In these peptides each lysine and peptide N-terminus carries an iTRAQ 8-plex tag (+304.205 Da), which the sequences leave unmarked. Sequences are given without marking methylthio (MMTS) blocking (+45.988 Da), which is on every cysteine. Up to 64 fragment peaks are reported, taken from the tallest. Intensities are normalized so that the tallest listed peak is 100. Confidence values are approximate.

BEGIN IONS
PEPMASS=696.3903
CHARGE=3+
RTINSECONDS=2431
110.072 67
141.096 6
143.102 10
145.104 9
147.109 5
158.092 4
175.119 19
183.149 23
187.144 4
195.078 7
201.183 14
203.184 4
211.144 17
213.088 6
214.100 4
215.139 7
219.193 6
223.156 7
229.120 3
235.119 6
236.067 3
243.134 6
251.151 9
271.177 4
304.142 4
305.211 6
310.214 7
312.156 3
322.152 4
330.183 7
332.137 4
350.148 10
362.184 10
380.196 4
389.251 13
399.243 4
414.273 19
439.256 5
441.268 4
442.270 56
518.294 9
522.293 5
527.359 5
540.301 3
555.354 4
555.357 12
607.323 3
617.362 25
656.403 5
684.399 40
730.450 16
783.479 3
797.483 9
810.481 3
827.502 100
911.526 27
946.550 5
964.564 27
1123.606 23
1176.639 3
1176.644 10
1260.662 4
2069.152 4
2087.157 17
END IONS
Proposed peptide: HLEINPDHPIVETLR
Match probability: 99%
Formula: C86[13C]7H151N26[15N]O27
Matched intensity: 80%
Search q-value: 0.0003
Protein match: Heat shock protein HSP 90-beta (HSP90AB1, P08238)
Protein's organism: Homo sapiens
Neutral mass: 2086.149 Da
Order not shown by the fragments: T13-L14
Peak annotations:
| m/z | ion |
|---|---|
| 110.07 | imm H |
| 158.09 | y1-NH3 |
| 175.12 | y1 |
| 183.15 | internal PI-CO |
| 187.14 | internal TL-CO |
| 211.14 | internal PI |
| 213.09 | internal PD |
| 215.14 | internal TL |
| 229.12 | internal VE |
| 235.12 | internal HP |
| 243.13 | internal LE |
| 271.18 | y2-NH3 |
| 305.21 | whole tag |
| 310.21 | internal PIV |
| 350.15 | internal PDH |
| 389.25 | y3 |
| 399.24 | b4++ |
| 414.27 | a1 |
| 439.26 | internal PIVE |
| 442.27 | b1 |
| 518.29 | y4 |
| 527.36 | a2 |
| 540.30 | y9++ |
| 555.36 | b2 |
| 617.36 | y5 |
| 656.40 | a3 |
| 684.40 | b3 |
| 730.45 | y6 |
| 797.48 | b4 |
| 827.50 | y7 |
| 911.53 | b5 |
| 946.55 | y8-H2O |
| 964.56 | y8 |
| 1123.61 | b7 |
| 1176.64 | y10 |
| 1260.66 | b8 |
| 2087.16 | parent |

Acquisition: Sample from Homo sapiens. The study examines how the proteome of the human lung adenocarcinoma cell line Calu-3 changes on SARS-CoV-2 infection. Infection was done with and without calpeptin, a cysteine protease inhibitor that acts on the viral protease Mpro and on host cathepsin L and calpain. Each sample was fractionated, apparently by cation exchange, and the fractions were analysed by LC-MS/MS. Sample conditions: strain: Calu-3; material: cells. Enzyme: trypsin. Source instrument: TripleTOF 5600.